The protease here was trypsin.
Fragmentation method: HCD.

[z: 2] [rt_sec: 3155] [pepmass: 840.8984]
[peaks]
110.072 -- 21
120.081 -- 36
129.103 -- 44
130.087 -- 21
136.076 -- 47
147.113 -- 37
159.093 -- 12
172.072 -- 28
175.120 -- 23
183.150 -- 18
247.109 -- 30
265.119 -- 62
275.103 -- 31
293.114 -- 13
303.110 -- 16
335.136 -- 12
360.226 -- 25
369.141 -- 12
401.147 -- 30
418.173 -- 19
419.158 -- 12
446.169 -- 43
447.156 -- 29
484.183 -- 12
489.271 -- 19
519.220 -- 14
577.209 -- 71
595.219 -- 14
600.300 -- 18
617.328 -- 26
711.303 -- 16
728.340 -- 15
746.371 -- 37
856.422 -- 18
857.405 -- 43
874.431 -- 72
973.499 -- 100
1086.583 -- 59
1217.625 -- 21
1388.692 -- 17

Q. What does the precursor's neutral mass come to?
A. 1679.782 Da [(m/z − 1.00728) × 2].

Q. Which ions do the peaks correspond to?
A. y1-H2O 129.103, y1-NH3 130.087, imm(Y) 136.076, y1 147.113, internal GN 172.072, a2 265.119, b2-H2O 275.103, b2 293.114, internal YGN 335.136, y3 360.226, b4-H2O 446.169, b4-NH3 447.156, y4 489.271, b5-H2O 577.209, b5 595.219, y5-NH3 600.300, y5 617.328, y6 746.371, y7-H2O 856.422, y7-NH3 857.405, y7 874.431, y8 973.499, y9 1086.583, y10 1217.625, y12 1388.692

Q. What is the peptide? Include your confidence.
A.
  EYGNMLVQEQENVK: 0.99

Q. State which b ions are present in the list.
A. b2 and b5.